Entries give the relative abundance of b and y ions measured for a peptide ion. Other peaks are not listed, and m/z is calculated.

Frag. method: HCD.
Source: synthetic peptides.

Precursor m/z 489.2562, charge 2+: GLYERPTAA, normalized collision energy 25
161.092,6 y(2)
171.113,22 b(2)
258.150,2 y(5)++
262.140,1 y(3)
334.176,5 b(3)
358.690,1 b(6)++
359.193,8 y(4)
404.203,43 y(7)++
409.214,2 b(7)++
444.732,10 b(8)++
460.745,2 y(8)++
463.219,1 b(4)
515.294,18 y(5)
619.320,10 b(5)
644.336,43 y(6)
716.373,1 b(6)
807.400,100 y(7)
817.420,8 b(7)
888.457,6 b(8)

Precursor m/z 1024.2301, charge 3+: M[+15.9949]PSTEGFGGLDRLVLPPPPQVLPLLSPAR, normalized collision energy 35
175.119,24 y(1)
245.095,45 b(2)
246.156,3 y(2)
332.127,8 b(3)
343.209,11 y(3)
377.235,5 y(7)++
430.241,13 y(4)
433.175,3 b(4)
543.325,10 y(5)
562.218,4 b(5)
595.866,16 y(11)++
632.785,11 b(12)++
644.393,100 y(12)++
656.409,7 y(6)
689.327,16 b(13)++
692.919,33 y(13)++
738.861,9 b(14)++
741.446,33 y(14)++
753.462,98 y(7)
795.403,5 b(15)++
843.930,4 b(16)++
866.546,38 y(8)
892.456,5 b(17)++
965.614,26 y(9)
982.114,14 y(18)++
1093.673,12 y(10)
1153.191,13 y(22)++
1190.726,85 y(11)
1226.726,5 y(23)++
1255.236,18 y(24)++
1287.778,97 y(12)
1319.758,10 y(25)++
1370.281,10 y(26)++
1384.831,61 y(13)
1413.797,12 y(27)++
1462.324,3 y(28)++
1476.715,6 b(14)
1481.884,51 y(14)
1589.799,16 b(15)
1594.968,8 y(15)

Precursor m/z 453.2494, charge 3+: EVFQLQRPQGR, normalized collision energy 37
175.119,100 y(1)
229.118,7 b(2)
232.140,4 y(2)
307.180,12 y(5)++
360.199,3 y(3)
371.209,16 y(6)++
427.751,75 y(7)++
457.252,60 y(4)
491.781,51 y(8)++
565.315,81 y(9)++
614.849,3 y(10)++

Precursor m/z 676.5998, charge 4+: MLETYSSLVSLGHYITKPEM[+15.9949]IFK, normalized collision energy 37
147.113,32 y(1)
245.132,100 b(2)
294.181,41 y(2)
374.174,23 b(3)
390.702,10 y(6)++
407.265,13 y(3)
505.273,6 y(8)++
554.301,18 y(4)
643.347,19 y(10)++
711.876,18 y(11)++
740.387,30 y(12)++
780.396,82 y(6)
796.929,11 y(13)++
840.445,54 y(14)++
889.979,38 y(15)++
908.491,15 y(7)
990.037,17 y(17)++
1009.539,35 y(8)
1033.553,30 y(18)++
1122.623,31 y(9)
1285.686,29 y(10)